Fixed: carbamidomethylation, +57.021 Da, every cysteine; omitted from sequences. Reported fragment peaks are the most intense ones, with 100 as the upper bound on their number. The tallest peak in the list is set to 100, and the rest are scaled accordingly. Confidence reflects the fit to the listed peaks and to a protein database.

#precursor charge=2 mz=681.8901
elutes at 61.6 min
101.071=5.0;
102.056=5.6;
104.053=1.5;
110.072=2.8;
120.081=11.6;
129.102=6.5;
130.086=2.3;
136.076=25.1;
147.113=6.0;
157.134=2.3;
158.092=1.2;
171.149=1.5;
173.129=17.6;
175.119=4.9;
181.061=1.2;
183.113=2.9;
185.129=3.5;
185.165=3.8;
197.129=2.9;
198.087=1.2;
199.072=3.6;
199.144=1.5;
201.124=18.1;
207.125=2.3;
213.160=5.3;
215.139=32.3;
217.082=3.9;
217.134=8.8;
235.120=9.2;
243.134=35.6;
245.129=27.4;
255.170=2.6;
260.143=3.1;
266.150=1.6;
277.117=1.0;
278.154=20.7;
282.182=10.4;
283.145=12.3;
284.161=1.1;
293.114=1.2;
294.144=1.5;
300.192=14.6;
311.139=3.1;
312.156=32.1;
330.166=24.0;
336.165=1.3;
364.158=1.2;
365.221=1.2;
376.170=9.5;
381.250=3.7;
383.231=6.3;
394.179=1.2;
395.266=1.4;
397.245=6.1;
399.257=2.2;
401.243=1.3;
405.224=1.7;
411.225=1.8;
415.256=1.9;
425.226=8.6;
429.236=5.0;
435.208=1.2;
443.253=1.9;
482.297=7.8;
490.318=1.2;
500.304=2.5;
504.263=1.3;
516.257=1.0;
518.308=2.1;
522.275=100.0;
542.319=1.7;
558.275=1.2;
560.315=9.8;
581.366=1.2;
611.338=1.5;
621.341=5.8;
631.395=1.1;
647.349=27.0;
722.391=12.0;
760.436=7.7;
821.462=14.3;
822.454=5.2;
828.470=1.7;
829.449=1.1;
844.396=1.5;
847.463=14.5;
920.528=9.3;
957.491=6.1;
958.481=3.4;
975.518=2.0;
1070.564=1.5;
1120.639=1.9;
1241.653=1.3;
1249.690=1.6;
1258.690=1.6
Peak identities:
imm(E)	102.056
imm(M)	104.053
imm(F)	120.081
y1-H2O	129.102
y1-NH3	130.086
y1	147.113
internal VV-CO	171.149
internal SL-CO	173.129
internal SL-H2O	183.113
internal LV-CO	185.165
internal VP	197.129
internal ES-H2O	199.072
internal VV	199.144
internal SL	201.124
internal LV	213.160
a2	215.139
internal ES	217.082
internal PF-CO	217.134
b2	243.134
internal PF	245.129
y2-H2O	260.143
y2	278.154
internal SLV-H2O	282.182
internal SLV	300.192
b3-H2O	312.156
b3	330.166
internal PFM	376.170
internal VTVP	397.245
a4	415.256
y3	425.226
internal ESLV	429.236
b4	443.253
y4-H2O	504.263
y4	522.275
b5	542.319
y5	621.341
y6	722.391
y7	821.462
y8	920.528
y10	1120.639
y11	1249.690
Top hit: IESLVVTVPFMK (0.99)
Calculated mass: 1361.7629 Da; Error: +2.0 ppm; Matched intensity: 70%; Cleavages seen: 11 of 11; Order not shown by the fragments: none

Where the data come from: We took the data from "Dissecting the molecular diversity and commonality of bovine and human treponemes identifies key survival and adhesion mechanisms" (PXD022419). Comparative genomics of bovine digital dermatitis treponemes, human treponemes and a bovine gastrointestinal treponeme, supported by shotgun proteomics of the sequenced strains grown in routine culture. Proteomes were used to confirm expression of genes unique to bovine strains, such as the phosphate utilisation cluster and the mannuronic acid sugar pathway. The sample: organism: Treponema pedis; material: cell pellet. Enzyme: trypsin. The peptides were measured on Q Exactive.